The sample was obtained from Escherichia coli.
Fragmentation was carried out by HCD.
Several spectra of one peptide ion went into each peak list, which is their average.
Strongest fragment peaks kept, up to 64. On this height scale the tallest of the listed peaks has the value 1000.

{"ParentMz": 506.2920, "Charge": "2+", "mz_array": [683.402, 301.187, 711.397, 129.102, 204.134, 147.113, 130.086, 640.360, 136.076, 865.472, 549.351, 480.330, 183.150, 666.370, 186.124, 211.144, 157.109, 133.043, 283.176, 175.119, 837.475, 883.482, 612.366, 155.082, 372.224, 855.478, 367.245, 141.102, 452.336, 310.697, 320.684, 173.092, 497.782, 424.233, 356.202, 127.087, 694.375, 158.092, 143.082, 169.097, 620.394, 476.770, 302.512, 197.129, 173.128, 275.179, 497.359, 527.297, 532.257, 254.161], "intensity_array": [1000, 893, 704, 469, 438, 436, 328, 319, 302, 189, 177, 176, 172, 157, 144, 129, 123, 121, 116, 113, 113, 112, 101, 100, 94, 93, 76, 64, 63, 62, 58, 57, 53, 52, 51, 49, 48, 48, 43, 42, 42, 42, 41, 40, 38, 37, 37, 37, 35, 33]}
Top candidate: RPLLC[Carbamidomethyl]APGK
Match confidence: very strong
Lower-ranked matches: none
Modified residues: carbamidomethylation on C5
Elemental formula: C44H78N14O11S
Calculated mass: 1010.5695 Da
Share of listed intensity explained: 82%
Backbone bonds with an ion: 8 of 8
What each peak is: {"147.113": "y1", "204.134": "y2", "301.187": "y3", "372.224": "y4", "532.257": "y5", "855.478": "y8", "254.161": "b2", "367.245": "b3", "480.330": "b4", "640.360": "b5", "320.684": "b5^2", "711.397": "b6", "356.202": "b6^2", "865.472": "b8", "129.102": "y1-H2O", "130.086": "y1-NH3", "186.124": "y2-H2O", "283.176": "y3-H2O", "694.375": "b6-NH3", "424.233": "b8-H2O^2", "452.336": "a4", "612.366": "a5", "683.402": "a6", "837.475": "a8", "497.782": "parent-NH3^2", "127.087": "internal PG-CO", "141.102": "internal AP-CO", "155.082": "internal PG", "169.097": "internal AP", "183.150": "internal PL-CO", "211.144": "internal PL", "133.043": "C(cam) immonium"}